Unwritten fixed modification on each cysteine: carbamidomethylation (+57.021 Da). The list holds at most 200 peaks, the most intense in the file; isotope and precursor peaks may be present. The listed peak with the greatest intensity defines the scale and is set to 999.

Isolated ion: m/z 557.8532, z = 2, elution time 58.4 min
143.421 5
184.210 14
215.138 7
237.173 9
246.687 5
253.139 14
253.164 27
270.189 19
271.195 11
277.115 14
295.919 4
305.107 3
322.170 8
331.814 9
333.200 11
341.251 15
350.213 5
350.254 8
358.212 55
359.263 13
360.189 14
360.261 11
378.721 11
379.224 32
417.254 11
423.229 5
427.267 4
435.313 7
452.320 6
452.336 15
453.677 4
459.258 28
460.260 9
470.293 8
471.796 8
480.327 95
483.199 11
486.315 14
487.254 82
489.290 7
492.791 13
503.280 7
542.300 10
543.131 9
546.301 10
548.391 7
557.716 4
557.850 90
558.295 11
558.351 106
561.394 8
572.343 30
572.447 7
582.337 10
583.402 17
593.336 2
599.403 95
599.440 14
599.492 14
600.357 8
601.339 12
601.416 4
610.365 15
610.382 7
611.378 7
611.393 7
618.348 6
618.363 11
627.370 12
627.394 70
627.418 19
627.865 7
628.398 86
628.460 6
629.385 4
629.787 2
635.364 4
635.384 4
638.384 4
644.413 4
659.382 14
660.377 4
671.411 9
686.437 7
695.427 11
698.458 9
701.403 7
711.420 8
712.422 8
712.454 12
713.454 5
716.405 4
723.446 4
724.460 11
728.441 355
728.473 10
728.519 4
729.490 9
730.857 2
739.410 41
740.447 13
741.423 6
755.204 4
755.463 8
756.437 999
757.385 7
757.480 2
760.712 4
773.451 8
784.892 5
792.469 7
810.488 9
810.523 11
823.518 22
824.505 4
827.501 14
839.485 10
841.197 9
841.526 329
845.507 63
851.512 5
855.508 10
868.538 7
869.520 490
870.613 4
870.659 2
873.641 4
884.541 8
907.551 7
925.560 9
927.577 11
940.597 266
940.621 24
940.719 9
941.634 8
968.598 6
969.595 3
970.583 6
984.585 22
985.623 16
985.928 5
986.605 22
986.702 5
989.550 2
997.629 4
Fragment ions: 253.164 -> b(2)-NH3; 270.189 -> b(2); 277.115 -> FE internal; 341.251 -> y(3)-H2O; 350.213 -> b(3)-NH3; 358.212 -> PLF internal; 359.263 -> y(3); 378.721 -> b(6)^2; 470.293 -> y(4)-H2O; 480.327 -> b(4); 487.254 -> PLFE internal; 492.791 -> y(8)-NH3^2; 503.280 -> LFEL internal; 557.850 -> prec^2; 558.351 -> prec^2 13C; 599.403 -> a(5); 610.365 -> b(5)-NH3; 618.348 -> y(5)-NH3; 627.394 -> b(5); 728.441 -> a(6); 739.410 -> b(6)-NH3; 756.437 -> b(6); 827.501 -> y(7)-H2O; 841.526 -> a(7); 845.507 -> y(7); 851.512 -> b(7)-H2O; 869.520 -> b(7); 984.585 -> y(8)-NH3
Assignment: LRPLFELVK
Certainty: 0.95
PTMs: none
Explained intensity: 69%
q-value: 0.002
Protein: Complement component C7 (c7b, A0A6P6M1N7)
Residues: 409-417
Precursor neutral mass: 1113.692 Da
Residues whose order the peaks leave open: L1-R2, P3-L4, V8-K9

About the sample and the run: Protein cleavage by trypsin. Mass spectrometer used: timsTOF Pro.